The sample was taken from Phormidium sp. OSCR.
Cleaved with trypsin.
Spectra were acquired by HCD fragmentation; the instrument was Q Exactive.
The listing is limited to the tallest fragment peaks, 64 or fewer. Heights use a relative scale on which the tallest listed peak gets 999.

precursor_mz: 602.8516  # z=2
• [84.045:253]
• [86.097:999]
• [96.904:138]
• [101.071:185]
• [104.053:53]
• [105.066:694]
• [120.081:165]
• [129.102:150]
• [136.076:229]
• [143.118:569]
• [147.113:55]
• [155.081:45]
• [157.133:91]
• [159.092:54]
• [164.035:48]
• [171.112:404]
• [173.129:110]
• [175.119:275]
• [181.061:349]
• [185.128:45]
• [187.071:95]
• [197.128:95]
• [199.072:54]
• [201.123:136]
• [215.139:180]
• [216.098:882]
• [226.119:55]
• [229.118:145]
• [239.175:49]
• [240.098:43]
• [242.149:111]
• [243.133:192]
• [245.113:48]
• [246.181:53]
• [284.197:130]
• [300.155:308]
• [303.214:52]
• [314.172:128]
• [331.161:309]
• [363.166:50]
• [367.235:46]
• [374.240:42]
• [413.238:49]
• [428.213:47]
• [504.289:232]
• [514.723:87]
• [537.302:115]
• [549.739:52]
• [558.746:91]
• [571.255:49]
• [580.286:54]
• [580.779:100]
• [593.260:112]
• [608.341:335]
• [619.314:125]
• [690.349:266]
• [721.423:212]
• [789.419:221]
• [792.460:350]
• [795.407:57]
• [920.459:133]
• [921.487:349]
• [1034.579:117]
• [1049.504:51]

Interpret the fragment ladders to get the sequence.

The precursor has m/z 602.8516 and charge 2+, which gives a neutral mass of 1203.689 Da.

y ladder (C-terminus first), start = water + proton (19.018):
y1 147.113: +128.095 = K
y2 246.181: +99.068 = V
y3 374.240: +128.059 = Q
y4 537.302: +163.062 = Y
y5 608.341: +71.039 = A
y6 721.423: +113.082 = L/I
y7 792.460: +71.037 = A
y9 1034.579: +242.119 = possibly E + L/I, or K + N, or N + Q
Going from the last y ion to the whole peptide (MH+): 170.12 = possibly A + V, or G + L/I

b ions in order from the N-terminus, measured from a proton (1.007):
b2 171.112: +170.105 = possibly A + V, or G + L/I
b3 284.197: +113.085 = L/I
b4 413.238: +129.041 = E

Putting the steps together: [gap 170.105]LEALAYQVK. This is not a full sequence. Read L as L or I.

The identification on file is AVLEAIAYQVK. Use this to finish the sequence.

AV weighs 170.106, for the gap of 170.105.
Total: 1203.686 Da calculated, 1203.689 Da from the precursor.

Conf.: high, 99%
Fragment annotation: 147.113 y(1) | 246.181 y(2) | 374.240 y(3) | 537.302 y(4) | 608.341 y(5) | 721.423 y(6) | 792.460 y(7) | 1034.579 y(9) | 171.112 b(2) | 284.197 b(3) | 413.238 b(4) | 129.102 y(1)-H2O | 143.118 a(2) | 314.172 int(LEA) | 363.166 int(AYQ) | 84.045 E-H2O immonium | 86.097 L/I immonium | 101.071 Q immonium | 136.076 Y immonium